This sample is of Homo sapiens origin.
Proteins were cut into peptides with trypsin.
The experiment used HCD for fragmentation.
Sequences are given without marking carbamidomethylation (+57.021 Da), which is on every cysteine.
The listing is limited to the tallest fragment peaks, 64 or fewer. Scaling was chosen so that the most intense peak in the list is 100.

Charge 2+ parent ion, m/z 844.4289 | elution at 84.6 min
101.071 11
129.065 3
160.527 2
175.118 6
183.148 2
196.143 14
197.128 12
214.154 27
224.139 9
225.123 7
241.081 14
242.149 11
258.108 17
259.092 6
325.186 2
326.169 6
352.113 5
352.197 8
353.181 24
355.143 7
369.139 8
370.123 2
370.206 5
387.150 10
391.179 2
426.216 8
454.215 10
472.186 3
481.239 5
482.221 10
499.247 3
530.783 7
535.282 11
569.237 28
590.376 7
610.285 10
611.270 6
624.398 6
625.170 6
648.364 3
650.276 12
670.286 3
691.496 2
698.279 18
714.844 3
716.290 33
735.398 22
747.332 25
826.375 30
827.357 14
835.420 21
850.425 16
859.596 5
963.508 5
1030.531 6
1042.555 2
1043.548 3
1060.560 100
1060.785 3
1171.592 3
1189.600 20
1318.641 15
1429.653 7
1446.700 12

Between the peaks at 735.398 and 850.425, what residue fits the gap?
A gap of 115.027 fits aspartate (D), residue mass 115.027.

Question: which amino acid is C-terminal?
Arginine, R.

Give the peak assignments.
* 101.071 = a1
* 175.118 = y1
* 214.154 = a2
* 224.139 = b2-H2O
* 225.123 = b2-NH3
* 241.081 = EE-H2O internal
* 242.149 = b2
* 258.108 = QE internal
* 259.092 = EE internal
* 326.169 = PLD internal
* 352.197 = b3-H2O
* 353.181 = b3-NH3
* 369.139 = QEE-H2O internal
* 370.206 = b3
* 387.150 = QEE internal
* 481.239 = b4-H2O
* 482.221 = b4-NH3
* 499.247 = b4
* 530.783 = y10 2+
* 535.282 = y5
* 610.285 = b5-H2O
* 611.270 = b5-NH3
* 648.364 = y6
* 714.844 = y13-H2O 2+
* 735.398 = y7
* 835.420 = prec-H2O 2+
* 850.425 = y8
* 963.508 = y9
* 1042.555 = y10-H2O
* 1060.560 = y10
* 1171.592 = y11-H2O
* 1189.600 = y11
* 1318.641 = y12
* 1446.700 = y13

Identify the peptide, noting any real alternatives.
QIQEEPLDSLSSSVR
How sure: 99%
Next best: n/a